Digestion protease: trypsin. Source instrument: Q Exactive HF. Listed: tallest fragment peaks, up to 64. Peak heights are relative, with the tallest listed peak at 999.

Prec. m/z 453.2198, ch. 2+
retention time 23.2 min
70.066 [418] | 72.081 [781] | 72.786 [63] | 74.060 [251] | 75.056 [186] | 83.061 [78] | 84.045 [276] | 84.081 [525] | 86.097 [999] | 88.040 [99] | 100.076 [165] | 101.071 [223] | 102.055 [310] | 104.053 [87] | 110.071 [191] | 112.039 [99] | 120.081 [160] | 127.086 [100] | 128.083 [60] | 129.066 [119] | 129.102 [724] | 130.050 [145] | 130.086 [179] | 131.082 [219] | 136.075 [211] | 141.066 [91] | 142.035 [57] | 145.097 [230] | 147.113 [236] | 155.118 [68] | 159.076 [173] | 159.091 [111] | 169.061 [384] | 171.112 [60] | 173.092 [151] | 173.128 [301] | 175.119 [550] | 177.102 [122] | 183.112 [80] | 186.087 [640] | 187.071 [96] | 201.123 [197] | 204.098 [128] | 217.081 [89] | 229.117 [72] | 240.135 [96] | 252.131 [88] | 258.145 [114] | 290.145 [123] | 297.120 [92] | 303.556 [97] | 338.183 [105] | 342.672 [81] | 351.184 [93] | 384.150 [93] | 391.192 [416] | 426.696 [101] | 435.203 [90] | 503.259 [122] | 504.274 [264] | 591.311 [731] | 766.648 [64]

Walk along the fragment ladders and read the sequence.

In neutral form, the 2+ precursor at m/z 453.2198 has a mass of 904.425 Da.

y ladder from the C-terminus, baseline water + proton = 19.018:
y1 175.119: +156.101 = R
y2 290.145: +115.026 = D
y3 391.192: +101.047 = T
y4 504.274: +113.082 = L/I
y5 591.311: +87.037 = S
What is left from the last y ion to MH+: 314.12 = a gap (could be Q + W, in either order)

In the b series, reading runs from the N-terminus and begins at a proton (1.007):
b1 130.050: +129.043 = possibly E
b2 187.071: +57.021 = G

b 187.071 plus y 591.311 differs from the neutral mass plus two protons by 128.06 = Q

What the steps support is [129.043 Da]GQSLTDR; they leave the rest open. Each L may be isoleucine.

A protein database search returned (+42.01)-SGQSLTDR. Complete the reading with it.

(+42.01)-S accounts for the 129.043 gap (calc. 129.043).
Whole peptide: calculated 904.425 Da, measured 904.425.

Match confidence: 0.99
Peak assignments: 175.119: y1 | 290.145: y2 | 391.192: y3 | 504.274: y4 | 591.311: y5 | 130.050: b1 | 187.071: b2 | 351.184: y6-H2O++ | 169.061: b2-H2O | 297.120: b3-H2O | 384.150: b4-H2O | 102.055: a1 | 159.076: a2 | 74.060: imm T | 84.045: imm Q-NH3 | 86.097: imm L/I | 88.040: imm D | 101.071: imm Q